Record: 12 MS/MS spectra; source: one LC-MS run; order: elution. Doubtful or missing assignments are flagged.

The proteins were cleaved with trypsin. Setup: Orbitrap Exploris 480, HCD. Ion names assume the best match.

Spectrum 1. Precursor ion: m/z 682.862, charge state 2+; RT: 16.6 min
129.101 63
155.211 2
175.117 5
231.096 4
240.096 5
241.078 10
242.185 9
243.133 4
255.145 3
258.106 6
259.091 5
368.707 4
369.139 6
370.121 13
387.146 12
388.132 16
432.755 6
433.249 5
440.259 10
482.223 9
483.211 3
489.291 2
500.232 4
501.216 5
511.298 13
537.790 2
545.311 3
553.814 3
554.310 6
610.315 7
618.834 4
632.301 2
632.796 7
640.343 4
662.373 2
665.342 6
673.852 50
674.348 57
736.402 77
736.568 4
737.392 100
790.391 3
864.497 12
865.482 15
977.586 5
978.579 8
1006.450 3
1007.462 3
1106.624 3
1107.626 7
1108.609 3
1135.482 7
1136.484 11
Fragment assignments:
175.117  y1 +R
440.259  y4 +PAP
511.298  y5 +A
640.343  y6 +Q(deam)
737.392  y7 +P
865.482  y8 +K
433.249  y8 2+
978.579  y9 +L
1107.626  y10 +E
554.310  y10 2+
618.834  y11 2+ +E
258.106  b2 +QE
387.146  b3 +E
500.232  b4 +L
255.145  y2-NH3
545.311  y10-H2O 2+
240.096  b2-H2O
241.078  b2-NH3
369.139  b3-H2O
370.121  b3-NH3
482.223  b4-H2O
483.211  b4-NH3
610.315  b5-H2O
673.852  prec-H2O 2+
674.348  prec-NH3 2+
231.096  int EE-CO
242.185  int LK
243.133  int EL
259.091  int EE
Top candidate: QEELKPQ(deam)APAPR
Confidence: 0.95

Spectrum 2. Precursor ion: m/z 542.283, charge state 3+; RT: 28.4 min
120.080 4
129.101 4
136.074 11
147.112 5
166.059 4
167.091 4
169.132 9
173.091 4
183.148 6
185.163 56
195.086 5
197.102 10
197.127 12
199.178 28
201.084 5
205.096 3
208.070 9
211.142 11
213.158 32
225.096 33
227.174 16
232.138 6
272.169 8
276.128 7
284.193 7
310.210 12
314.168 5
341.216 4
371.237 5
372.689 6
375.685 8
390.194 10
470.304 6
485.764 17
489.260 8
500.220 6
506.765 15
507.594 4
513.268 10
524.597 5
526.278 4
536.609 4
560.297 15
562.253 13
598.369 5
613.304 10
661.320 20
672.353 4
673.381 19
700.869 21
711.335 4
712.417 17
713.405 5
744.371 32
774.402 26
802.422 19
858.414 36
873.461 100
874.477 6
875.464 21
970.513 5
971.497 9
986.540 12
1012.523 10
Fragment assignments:
272.169  y2 +PR
371.237  y3 +V
470.304  y4 +V
875.464  y7 +YNQ
1012.523  y8 +H
506.765  y8 2+
672.353  y11 2+ +FAI
700.869  y12 2+ +G
513.268  y13 3+ +H
225.096  b2 +SH
500.220  b5 +GFA
613.304  b6 +I
375.685  b7 2+ +H
197.102  a2
120.080  imm F
136.074  imm Y
Top candidate: SHGFAIHYNQVVPR
Confidence: 0.99

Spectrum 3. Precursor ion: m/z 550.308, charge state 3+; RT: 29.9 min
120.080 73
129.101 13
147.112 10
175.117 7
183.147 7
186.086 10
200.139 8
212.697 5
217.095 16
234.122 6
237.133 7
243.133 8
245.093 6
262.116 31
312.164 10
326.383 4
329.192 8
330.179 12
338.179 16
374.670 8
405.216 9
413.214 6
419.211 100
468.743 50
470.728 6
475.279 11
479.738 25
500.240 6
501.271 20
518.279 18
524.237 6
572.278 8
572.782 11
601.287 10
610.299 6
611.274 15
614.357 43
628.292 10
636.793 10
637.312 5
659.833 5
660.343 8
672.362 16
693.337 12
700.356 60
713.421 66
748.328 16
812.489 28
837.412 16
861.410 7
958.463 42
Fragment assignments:
175.117  y1 +R
329.192  y3 +PG
501.271  y5 +AT
614.357  y6 +I
713.421  y7 +V
812.489  y8 +V
475.279  y9 2+ +H
500.240  b4
601.287  b5 +T
700.356  b6 +V
837.412  b7 +H
419.211  b7 2+
468.743  b8 2+ +V
518.279  b9 2+ +V
312.164  y3-NH3
413.214  y4-NH3
672.362  a6
237.133  int VH
338.179  int TVH
Top candidate: RLDDTVHVVIATPGR
Confidence: 0.99

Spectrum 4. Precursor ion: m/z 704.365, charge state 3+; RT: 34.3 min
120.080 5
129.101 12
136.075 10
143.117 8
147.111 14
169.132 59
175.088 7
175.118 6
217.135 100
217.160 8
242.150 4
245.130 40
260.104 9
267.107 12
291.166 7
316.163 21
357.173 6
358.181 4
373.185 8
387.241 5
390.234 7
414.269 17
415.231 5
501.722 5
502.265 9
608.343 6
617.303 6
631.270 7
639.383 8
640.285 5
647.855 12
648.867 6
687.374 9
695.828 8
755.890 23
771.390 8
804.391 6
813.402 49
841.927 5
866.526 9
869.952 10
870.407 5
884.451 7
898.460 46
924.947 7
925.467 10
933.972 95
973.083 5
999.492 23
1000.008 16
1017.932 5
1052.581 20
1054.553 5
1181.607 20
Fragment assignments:
147.111  y1 +K
755.890  y14 2+
813.402  y15 2+ +D
869.952  y16 2+ +L
898.460  y17 2+ +G
933.972  y18 2+ +A
999.492  y19 2+ +M
245.130  b2 +LM
316.163  b3 +A
373.185  b4 +G
925.467  b18 2+
129.101  y1-H2O
804.391  y15-H2O 2+
217.135  a2
242.150  int AGL
260.104  int MAG
Top candidate: LMAGLDGVINKIHPGDAM(ox)DK
Confidence: 0.85

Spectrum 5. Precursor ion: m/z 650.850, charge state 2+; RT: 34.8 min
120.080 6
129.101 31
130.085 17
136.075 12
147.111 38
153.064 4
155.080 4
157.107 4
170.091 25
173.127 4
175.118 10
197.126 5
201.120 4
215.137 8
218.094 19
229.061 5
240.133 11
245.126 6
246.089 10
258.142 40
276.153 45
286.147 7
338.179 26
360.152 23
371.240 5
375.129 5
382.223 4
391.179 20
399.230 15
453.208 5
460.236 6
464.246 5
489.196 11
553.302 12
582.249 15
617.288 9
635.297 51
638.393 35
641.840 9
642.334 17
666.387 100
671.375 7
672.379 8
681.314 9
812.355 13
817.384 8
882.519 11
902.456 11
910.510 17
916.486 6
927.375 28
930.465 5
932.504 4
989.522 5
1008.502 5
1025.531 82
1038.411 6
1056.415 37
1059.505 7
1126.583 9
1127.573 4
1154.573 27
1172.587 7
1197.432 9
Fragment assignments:
147.111  y1 +K
276.153  y2 +E
391.179  y3 +D
635.297  y5 +PF
902.456  y8 +PGL
286.147  b2 +RE
399.230  b3 +L
553.302  b5 +PG
666.387  b6 +L
382.223  b7 2+ +P
910.510  b8 +F
1025.531  b9 +D
1154.573  b10 +E
129.101  y1-H2O
130.085  y1-NH3
258.142  y2-H2O
617.288  y5-H2O
1008.502  b9-NH3
371.240  a3
638.393  a6
1126.583  a10
641.840  prec-H2O 2+
642.334  prec-NH3 2+
155.080  int PG
245.126  int PF
360.152  int PFD
489.196  int PFDE
120.080  imm F
Top candidate: RELPGLPFDEK
Confidence: 0.99

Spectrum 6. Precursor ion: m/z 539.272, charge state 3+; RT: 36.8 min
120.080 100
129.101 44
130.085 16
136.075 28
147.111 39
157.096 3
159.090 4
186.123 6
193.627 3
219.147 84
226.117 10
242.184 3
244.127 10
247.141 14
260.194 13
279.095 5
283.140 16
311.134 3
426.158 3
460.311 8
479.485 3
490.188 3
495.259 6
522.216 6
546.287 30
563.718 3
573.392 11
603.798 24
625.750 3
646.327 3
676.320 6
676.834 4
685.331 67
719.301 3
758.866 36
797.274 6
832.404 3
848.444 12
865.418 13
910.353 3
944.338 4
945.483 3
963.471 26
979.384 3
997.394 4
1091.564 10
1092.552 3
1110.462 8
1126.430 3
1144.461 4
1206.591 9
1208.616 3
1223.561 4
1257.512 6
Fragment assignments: none made
Top candidate: unassigned

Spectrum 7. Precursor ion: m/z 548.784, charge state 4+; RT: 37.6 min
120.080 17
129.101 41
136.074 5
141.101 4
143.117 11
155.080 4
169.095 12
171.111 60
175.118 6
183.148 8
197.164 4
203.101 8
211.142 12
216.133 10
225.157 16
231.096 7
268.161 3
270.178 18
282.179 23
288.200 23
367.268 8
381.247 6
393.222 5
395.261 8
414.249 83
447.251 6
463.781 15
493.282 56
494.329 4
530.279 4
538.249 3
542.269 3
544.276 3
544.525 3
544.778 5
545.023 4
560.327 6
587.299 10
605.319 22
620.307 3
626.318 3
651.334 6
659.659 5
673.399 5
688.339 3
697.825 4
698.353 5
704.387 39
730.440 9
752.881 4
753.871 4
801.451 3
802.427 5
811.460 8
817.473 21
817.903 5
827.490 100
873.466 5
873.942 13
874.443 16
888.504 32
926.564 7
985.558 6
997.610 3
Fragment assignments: none made
Top candidate: none found

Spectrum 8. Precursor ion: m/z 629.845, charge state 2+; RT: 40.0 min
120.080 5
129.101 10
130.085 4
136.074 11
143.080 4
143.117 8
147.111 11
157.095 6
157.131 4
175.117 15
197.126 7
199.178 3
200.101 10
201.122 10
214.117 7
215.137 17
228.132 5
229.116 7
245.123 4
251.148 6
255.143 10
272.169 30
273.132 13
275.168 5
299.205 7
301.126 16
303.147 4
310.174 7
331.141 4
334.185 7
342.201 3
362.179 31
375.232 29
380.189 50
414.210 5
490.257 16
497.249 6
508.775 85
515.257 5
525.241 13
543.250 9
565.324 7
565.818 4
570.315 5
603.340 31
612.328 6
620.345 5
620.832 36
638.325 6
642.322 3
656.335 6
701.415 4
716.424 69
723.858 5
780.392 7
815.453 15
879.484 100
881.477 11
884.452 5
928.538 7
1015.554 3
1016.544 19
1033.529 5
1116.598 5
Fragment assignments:
147.111  y1 +K
275.168  y3 +AG
701.415  y7
815.453  y8 +N
928.538  y9 +I
1116.598  y11 +GM
143.080  b2 +AA
200.101  b3 +G
331.141  b4 +M
129.101  y1-H2O
130.085  y1-NH3
342.201  y7-H2O 2+
303.147  a4
620.832  prec-H2O 2+
Top candidate: AAGMINALEIAGK
Confidence: 0.90

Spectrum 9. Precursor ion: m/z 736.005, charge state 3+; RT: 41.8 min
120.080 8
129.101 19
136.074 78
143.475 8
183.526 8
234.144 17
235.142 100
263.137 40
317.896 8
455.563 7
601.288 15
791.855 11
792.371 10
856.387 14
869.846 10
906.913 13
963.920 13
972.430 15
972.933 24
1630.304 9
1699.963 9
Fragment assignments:
234.144  y2 +SK
601.288  y5 +GYF
791.855  y14 2+
856.387  y15 2+ +E
906.913  y16 2+ +T
972.430  y17 2+ +M
263.137  b2 +YV
129.101  y1-H2O
963.920  y17-NH3 2+
235.142  a2
120.080  imm F
136.074  imm Y
972.933  y17 2+ isotope
Top candidate: YVMTEADNTGC(cam)HLIGYFSK
Confidence: 0.90

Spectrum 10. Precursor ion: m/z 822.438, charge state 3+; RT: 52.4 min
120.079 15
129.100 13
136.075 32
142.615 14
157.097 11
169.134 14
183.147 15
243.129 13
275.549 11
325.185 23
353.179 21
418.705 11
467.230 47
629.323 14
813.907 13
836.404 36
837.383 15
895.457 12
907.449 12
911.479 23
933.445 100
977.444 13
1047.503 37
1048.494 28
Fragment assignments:
836.404  y7
418.705  y7 2+
933.445  y8 +P
467.230  y8 2+
1047.503  y9 +N
629.323  y11 2+ +PI
911.479  b8
353.179  b3-NH3
325.185  int PIN
120.079  imm F
Top candidate: QIQLLEGELPSPINPPSGC(cam)VFR(me)
Confidence: 0.35

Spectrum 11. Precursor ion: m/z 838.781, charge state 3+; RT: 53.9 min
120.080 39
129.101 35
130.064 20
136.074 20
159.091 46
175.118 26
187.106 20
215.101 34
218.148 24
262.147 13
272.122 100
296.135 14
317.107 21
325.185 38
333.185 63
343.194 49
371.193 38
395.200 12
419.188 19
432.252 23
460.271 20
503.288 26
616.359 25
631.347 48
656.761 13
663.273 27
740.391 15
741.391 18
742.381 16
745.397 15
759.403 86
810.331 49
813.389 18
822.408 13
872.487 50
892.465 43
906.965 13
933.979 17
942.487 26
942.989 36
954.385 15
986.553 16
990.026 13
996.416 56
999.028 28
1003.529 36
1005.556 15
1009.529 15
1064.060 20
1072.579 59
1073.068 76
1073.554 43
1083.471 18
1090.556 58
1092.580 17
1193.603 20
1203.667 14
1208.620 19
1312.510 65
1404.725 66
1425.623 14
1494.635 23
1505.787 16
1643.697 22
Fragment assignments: none made
Top candidate: unknown

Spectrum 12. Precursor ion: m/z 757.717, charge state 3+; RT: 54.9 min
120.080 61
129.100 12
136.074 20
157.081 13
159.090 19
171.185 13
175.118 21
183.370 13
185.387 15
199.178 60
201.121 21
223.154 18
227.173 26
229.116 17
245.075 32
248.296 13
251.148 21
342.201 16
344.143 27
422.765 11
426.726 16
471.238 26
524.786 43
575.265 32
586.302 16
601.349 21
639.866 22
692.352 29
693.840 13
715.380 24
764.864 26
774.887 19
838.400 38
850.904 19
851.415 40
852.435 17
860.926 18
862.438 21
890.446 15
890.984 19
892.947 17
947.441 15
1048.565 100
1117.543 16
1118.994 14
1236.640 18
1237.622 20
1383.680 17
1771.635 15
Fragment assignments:
175.118  y1 +R
601.349  y5
715.380  y6 +N
852.435  y7 +H
426.726  y7 2+
1048.565  y9 +PV
524.786  y9 2+
1236.640  y11 +GM
1383.680  y12 +F
692.352  y12 2+
850.904  y14 2+ +WM
227.173  b2 +IL
342.201  b3 +D
471.238  b4 +E
199.178  a2
201.121  int LD-CO
229.116  int LD
245.075  int DE
344.143  int DEV
120.080  imm F
159.090  imm W
Top candidate: ILDEVWMFGMPVHNPVVMR picked at isotope +1
Confidence: 0.99